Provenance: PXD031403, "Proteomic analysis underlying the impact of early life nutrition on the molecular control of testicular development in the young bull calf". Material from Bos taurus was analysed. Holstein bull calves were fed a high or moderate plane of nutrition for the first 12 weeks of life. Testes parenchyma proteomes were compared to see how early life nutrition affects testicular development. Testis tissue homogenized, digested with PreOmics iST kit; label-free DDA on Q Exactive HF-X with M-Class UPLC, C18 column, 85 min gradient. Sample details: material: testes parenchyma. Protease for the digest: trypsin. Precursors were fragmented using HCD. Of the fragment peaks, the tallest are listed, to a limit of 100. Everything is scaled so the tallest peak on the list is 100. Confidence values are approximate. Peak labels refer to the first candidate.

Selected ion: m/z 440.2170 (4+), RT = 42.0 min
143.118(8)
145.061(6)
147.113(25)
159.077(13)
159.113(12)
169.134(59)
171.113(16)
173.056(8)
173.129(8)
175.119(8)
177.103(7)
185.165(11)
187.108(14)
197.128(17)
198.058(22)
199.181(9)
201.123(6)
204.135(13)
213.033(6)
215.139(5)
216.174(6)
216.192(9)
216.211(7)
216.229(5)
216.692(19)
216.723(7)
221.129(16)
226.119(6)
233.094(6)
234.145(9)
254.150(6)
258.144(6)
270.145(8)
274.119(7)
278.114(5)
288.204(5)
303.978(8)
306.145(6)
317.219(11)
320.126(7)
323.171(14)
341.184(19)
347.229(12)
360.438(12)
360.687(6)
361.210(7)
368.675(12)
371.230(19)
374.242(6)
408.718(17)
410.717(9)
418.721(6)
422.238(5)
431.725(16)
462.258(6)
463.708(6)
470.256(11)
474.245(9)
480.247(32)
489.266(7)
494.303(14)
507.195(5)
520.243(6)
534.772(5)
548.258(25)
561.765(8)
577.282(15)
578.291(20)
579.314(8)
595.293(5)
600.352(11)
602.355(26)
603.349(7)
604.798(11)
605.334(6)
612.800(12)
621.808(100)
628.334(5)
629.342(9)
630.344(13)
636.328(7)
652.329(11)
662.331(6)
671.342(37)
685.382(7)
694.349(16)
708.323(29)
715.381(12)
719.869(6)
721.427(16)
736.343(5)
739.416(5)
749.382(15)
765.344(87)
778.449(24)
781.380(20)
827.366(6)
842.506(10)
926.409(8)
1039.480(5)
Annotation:
147.113 y1+ +K
204.135 y2+ +G
317.219 y3+ +L
159.113 y3++
739.416 y6+ +RHE
470.256 y8++ +AE
534.772 y9++ +E
578.291 y10++ +S
621.808 y11++ +S
671.342 y12++ +V
719.869 y13++ +P
480.247 y13+++
360.438 y13++++
173.056 b2+ +DG
320.126 b3+ +F
187.108 y2-NH3+
361.210 y6-H2O++
612.800 y11-H2O++
662.331 y12-H2O++
145.061 a2+
360.687 y13++++ isotope
Interpretation: DGFPVSSEAERHELGK [99%]
Elemental formula: C75H116N22O27; Precursor error: +0.5 ppm; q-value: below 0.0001
Further peaks fit a co-eluting peptide: TGVQFTVK (2+, m/z 440.25): b2+ 159.077, b3+ 258.144, y3+ 347.229, y6+ 721.427, y7+ 778.449